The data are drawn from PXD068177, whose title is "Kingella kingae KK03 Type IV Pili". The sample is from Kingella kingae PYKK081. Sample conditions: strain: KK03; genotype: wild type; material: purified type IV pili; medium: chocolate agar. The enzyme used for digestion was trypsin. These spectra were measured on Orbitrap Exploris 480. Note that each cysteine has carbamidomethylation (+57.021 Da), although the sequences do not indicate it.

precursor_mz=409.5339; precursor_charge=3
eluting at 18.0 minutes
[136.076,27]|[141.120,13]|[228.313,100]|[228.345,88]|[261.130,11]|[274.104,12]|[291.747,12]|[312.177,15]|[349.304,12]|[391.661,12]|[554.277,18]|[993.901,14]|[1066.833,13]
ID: QTASDAVNQHR (weak)
Peak labels:
y4	554.277
y2	312.177